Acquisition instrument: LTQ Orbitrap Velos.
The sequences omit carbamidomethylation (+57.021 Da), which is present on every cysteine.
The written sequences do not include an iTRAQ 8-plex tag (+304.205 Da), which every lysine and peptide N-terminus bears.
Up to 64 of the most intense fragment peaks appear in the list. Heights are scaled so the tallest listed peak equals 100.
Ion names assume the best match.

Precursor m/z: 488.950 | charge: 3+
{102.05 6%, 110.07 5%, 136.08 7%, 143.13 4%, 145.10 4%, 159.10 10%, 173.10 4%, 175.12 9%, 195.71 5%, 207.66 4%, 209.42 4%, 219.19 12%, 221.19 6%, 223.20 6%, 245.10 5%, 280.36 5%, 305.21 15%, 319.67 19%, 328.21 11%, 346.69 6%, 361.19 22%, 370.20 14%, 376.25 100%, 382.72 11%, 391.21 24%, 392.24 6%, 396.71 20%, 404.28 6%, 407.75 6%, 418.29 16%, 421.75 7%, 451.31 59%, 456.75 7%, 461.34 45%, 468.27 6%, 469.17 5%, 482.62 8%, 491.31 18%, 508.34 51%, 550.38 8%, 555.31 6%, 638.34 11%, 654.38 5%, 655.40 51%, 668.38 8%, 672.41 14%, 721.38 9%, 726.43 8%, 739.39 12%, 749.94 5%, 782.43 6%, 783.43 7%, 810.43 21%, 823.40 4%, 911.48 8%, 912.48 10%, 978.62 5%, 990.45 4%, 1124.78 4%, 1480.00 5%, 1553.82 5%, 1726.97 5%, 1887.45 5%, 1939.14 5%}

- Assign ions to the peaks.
  y1 = 451.31; y2 = 508.34; y3 = 655.40; y3(2+) = 328.21; y4 = 726.43; b1 = 392.24; b2 = 491.31; b3 = 638.34; b4 = 739.39; b5 = 810.43; b4-H2O = 721.38; a5 = 782.43; intact tag = 305.21

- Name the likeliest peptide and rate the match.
  - SVM[+15.9949]TAFGK [very strong]

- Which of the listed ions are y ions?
  y1, y2, y3 and y4.

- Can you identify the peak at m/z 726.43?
  Assignment for m/z 726.43: y4, i.e. the last 4 residues (AFGK), charge 1+.

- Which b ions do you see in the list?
  b1, b2, b3, b4 and b5.